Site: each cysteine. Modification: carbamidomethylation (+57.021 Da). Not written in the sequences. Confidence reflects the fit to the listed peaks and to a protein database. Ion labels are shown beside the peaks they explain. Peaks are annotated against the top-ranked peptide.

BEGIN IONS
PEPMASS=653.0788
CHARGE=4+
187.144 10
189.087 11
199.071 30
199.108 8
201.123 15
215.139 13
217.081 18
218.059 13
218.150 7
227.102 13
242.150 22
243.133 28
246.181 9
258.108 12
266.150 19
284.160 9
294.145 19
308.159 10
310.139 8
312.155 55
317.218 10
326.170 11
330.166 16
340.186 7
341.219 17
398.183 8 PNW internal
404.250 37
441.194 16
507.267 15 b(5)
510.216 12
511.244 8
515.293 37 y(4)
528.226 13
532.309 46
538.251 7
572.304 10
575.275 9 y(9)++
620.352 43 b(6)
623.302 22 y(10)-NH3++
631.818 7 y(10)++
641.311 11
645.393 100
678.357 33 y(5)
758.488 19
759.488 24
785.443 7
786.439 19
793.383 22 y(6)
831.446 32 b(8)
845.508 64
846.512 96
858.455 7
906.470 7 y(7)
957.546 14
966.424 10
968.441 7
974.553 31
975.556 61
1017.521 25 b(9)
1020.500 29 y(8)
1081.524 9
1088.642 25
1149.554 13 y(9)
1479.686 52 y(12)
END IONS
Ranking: {"NAAHLLPNWLGCIENLDYPKDR": 0.99}
Modifications: only the fixed ones | Elemental formula: C116H177N33O34S | Mass error: +0.2 ppm | Explained intensity: 25% | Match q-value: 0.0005 | Protein: Glycosyl transferase family 25 domain-containing protein (NEMVEDRAFT_v1g229027, A7RYV3) | Species: Nematostella vectensis | Observed mass: 2608.286 Da

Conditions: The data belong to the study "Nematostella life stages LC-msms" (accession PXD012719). Sampled organism(s): Nematostella vectensis. Protein cleavage by trypsin. Spectra from Q Exactive. Multiply charged fragments may be listed at their singly charged m/z, since the data were charge-deconvoluted.